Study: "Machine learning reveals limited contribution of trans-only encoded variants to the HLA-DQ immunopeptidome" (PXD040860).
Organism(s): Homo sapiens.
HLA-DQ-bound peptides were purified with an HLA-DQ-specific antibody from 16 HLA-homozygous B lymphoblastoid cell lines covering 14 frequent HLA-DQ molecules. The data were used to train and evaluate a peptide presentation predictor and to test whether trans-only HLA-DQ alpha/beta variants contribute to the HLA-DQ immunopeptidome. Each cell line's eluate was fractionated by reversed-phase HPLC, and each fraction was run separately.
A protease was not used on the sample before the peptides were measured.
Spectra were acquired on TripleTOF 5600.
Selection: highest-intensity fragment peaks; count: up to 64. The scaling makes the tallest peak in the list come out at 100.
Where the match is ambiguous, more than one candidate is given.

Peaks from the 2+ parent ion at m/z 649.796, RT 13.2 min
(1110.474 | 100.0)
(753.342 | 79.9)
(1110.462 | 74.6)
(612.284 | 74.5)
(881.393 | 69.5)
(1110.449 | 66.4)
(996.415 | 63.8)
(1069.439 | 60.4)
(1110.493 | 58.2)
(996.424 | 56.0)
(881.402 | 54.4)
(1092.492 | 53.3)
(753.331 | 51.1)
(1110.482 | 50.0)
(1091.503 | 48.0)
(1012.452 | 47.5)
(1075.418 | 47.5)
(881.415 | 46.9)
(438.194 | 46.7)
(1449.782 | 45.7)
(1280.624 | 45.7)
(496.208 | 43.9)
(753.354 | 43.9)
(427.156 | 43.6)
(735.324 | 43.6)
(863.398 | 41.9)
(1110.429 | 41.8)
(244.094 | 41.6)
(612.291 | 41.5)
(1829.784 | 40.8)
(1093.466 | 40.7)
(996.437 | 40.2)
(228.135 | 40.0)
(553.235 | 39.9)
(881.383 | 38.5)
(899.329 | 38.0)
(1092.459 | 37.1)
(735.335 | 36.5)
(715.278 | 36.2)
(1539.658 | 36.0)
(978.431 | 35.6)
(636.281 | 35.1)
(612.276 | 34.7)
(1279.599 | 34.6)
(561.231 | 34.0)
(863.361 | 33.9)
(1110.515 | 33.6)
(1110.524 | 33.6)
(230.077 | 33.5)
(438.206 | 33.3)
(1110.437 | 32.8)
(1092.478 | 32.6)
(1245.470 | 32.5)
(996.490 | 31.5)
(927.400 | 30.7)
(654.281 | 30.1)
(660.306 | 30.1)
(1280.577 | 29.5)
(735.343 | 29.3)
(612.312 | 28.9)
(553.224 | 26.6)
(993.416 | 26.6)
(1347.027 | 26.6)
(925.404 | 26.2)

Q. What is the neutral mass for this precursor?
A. 1297.577 Da [(m/z − 1.00728) × 2].

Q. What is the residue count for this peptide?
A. It has 13 residues.

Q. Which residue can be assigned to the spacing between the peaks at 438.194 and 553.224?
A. The peaks are 115.030 apart, matching aspartate (D) with residue mass 115.027.

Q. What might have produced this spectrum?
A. GPGPEDTVQDNLG (very strong, 99%)

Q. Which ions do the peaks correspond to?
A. b5 (438.194), b6 +D (553.224), b7 +T (654.281), b8 +V (753.342), b9 +Q (881.402), b10 +D (996.424), b11 +N (1110.474), b8-H2O (735.335), b9-H2O (863.398), b10-H2O (978.431), b11-H2O (1092.459), b11-NH3 (1093.466), int PGPED (496.208)

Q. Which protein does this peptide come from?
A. Lymphocyte-specific protein 1 (LSP1, P33241), residues 144 to 156.

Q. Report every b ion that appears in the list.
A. b5, b6, b7, b8, b9, b10 and b11.